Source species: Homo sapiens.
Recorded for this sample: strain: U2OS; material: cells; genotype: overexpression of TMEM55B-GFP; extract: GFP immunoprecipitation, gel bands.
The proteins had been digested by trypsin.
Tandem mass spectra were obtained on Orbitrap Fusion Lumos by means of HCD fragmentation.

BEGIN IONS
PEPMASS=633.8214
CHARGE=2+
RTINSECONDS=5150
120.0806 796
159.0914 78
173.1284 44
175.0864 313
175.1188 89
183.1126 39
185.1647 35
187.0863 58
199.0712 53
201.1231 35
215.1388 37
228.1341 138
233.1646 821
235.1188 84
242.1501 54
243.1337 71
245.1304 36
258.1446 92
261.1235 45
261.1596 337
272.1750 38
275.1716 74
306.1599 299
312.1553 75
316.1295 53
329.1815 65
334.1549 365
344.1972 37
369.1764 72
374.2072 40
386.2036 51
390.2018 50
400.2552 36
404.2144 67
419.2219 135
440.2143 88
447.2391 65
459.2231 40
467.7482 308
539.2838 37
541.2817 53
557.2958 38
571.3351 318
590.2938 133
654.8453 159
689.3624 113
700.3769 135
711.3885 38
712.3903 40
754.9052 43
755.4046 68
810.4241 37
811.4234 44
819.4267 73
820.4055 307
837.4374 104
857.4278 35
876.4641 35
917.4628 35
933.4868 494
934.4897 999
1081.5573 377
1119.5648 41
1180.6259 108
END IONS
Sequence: FWLMVWEQK
Est. probability: 99%
Also possible: n/a
Modifications: none
Elemental formula: C63H87N13O13S
Bond coverage: 7 of 8
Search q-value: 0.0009
From protein: Tyrosine-protein phosphatase non-receptor type 9 (PTPN9, P43378)
Organism: Homo sapiens
Precursor neutral mass: 1265.628 Da
Peptide ends: one end was not made by the enzyme
Explained peaks: 120.0806 immonium F, 159.0914 immonium W, 258.1446 y2-NH3, 275.1716 y2, 306.1599 a2, 334.1549 b2, 386.2036 y3-H2O, 404.2144 y3, 447.2391 b3, 590.2938 y4, 689.3624 y5, 820.4055 y6, 933.4868 y7, 1119.5648 y8